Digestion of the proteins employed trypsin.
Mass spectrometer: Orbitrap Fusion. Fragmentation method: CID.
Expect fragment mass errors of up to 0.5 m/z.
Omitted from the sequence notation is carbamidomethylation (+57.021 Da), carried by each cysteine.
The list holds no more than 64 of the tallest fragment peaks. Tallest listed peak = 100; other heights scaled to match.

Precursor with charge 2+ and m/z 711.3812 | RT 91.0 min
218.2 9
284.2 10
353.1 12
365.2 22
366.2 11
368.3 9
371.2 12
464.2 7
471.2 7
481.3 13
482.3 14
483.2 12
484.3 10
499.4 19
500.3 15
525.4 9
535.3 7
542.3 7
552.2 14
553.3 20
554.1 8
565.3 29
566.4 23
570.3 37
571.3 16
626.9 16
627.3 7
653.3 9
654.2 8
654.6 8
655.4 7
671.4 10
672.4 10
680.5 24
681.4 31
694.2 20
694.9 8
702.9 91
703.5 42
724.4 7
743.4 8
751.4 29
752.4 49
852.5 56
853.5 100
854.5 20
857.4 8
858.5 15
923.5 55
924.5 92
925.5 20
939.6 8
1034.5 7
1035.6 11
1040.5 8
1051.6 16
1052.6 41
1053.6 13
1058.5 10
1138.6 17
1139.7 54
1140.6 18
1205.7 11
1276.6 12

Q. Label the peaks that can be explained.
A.
- y2, 218.2
- b3, 284.2
- b4-H2O, 353.1
- y3, 365.2
- b4, 371.2
- a5, 471.2
- b5-H2O, 481.3
- b5-NH3, 482.3
- b5, 499.4
- a6, 542.3
- b6-H2O, 552.2
- b6-NH3, 553.3
- b6-NH3 M+1, 554.1
- y5, 565.3
- b6, 570.3
- b6 M+1, 571.3
- b7, 671.4
- y6, 680.5
- b8-H2O, 724.4
- y7, 751.4
- y8, 852.5
- b9, 857.4
- y9, 923.5
- y10-NH3, 1034.5
- b11-NH3, 1040.5
- y10, 1051.6
- y11, 1138.6

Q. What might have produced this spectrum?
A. LGLSQATADSLFAK
Reliability: 99%
Runners-up: none found

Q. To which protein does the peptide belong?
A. Uncharacterized protein (AB1Y20_003908, A0AB34J558), residues 673 to 686.

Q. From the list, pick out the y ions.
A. y2, y3, y5, y6, y7, y8, y9, y10 and y11.

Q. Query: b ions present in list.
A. b3, b4, b5, b6, b7 and b9.